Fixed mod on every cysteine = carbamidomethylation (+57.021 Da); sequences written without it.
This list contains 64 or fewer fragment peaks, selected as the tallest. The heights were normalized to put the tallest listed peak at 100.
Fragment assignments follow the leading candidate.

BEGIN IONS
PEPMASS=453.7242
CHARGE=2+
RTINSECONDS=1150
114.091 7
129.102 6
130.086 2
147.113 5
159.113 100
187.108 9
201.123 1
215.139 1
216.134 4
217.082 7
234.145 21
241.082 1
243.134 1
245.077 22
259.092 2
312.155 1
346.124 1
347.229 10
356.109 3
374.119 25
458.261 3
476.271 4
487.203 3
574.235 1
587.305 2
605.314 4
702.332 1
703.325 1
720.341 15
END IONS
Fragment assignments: y1 +K (147.11) | y2 +S (234.15) | y3 +L (347.23) | y4 +E (476.27) | y5 +E (605.31) | y6 +D (720.34) | b2 +SV (187.11) | y1-H2O (129.10) | y1-NH3 (130.09) | y2-H2O (216.13) | y4-H2O (458.26) | y5-H2O (587.31) | y6-H2O (702.33) | a2 (159.11) | LS internal (201.12) | EL-CO internal (215.14) | DE-CO internal (217.08) | EE-H2O internal (241.08) | EL internal (243.13) | DE internal (245.08) | EE internal (259.09) | DEE-H2O internal (356.11) | DEE internal (374.12) | DEEL internal (487.20)
Top hit: SVDEELSK
Match probability: 99%
Modifications: none
Chemical formula: C37H63N9O17
Monoisotopic mass: 905.4342 Da
Bond coverage: 6 of 7
Residues whose order the peaks leave open: S1-V2

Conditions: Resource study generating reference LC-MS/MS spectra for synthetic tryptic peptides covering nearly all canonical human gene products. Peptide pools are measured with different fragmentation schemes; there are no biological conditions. Conditions of this sample: run type: standard. For these spectra the fragmentation method was HCD. These are synthetic peptides, not a digest.